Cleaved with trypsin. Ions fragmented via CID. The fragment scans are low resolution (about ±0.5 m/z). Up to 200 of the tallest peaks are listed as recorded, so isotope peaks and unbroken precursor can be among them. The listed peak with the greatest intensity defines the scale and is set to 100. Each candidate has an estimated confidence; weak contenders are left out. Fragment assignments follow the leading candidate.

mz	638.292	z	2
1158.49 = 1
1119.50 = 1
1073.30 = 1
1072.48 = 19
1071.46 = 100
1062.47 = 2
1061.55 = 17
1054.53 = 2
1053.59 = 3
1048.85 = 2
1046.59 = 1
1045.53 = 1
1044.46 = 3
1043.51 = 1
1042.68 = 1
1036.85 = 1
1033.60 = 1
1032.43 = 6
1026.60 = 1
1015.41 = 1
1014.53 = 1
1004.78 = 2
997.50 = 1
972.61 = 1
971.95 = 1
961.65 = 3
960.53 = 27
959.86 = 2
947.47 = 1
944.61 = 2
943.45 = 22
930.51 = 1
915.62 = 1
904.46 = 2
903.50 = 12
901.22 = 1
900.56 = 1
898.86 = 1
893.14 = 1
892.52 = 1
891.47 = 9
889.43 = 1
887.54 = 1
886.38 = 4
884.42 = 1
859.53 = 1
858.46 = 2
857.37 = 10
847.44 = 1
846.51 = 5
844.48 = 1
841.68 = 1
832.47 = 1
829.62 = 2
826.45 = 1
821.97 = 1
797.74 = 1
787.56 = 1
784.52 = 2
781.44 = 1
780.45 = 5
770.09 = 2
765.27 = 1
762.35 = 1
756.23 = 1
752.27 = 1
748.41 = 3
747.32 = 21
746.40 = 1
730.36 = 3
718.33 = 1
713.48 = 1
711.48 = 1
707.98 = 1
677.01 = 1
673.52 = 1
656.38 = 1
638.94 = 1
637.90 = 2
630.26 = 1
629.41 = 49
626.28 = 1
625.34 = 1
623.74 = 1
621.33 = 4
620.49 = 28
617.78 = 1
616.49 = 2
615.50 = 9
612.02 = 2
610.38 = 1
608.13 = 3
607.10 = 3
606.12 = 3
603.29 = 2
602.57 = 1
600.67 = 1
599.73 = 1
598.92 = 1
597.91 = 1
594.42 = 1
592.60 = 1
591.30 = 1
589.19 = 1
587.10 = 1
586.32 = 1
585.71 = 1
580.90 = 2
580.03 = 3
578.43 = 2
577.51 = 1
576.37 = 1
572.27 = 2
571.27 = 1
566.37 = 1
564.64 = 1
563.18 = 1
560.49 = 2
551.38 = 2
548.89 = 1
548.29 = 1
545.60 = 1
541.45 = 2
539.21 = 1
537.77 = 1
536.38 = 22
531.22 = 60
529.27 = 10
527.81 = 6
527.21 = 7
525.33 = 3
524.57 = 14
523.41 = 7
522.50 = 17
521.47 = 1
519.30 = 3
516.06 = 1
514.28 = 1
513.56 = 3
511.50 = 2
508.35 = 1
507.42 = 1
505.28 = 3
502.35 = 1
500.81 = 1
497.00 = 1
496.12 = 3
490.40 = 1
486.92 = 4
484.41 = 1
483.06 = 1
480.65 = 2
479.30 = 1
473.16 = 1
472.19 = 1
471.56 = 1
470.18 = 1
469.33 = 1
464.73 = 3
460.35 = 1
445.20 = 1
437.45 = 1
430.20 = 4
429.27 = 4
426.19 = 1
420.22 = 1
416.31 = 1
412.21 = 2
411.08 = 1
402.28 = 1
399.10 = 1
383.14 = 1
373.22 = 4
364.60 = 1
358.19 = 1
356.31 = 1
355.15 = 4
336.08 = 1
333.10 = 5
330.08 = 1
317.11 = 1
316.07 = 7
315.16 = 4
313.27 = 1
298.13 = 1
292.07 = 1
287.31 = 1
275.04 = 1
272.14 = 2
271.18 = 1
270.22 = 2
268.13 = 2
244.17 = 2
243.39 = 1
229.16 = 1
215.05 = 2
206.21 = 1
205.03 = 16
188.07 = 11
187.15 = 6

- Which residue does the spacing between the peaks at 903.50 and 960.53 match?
  The step is 57.03; glycine (G) has residue mass 57.02 and matches it.

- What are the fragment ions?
  188.07	y1-NH3
205.03	y1
215.05	b2
315.16	y2-H2O
333.10	y2
355.15	b4-H2O
356.31	b4-H2O iso1
373.22	b4
412.21	b5-H2O
496.12	y3
497.00	y3 iso1
522.50	y9-H2O(2+)
529.27	b6
531.22	y9(2+)
536.38	b10(2+)
629.41	parent-H2O(2+)
730.36	y5-NH3
747.32	y5
748.41	y5 iso1
780.45	b8
781.44	b8 iso1
846.51	y6
847.44	y6 iso1
886.38	y7-NH3
887.54	y7-NH3 iso1
903.50	y7
904.46	y7 iso1
943.45	b9
944.61	b9 iso1
960.53	y8
961.65	y8 iso1
1044.46	y9-NH3
1045.53	y9-NH3 iso1
1053.59	b10-H2O
1054.53	b10-H2O iso1
1061.55	y9
1062.47	y9 iso1
1071.46	b10
1072.48	b10 iso1

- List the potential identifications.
  #1 DVTGGVNHYQW (confidence 99%)

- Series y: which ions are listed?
  y1, y2, y3, y5, y6, y7, y8 and y9.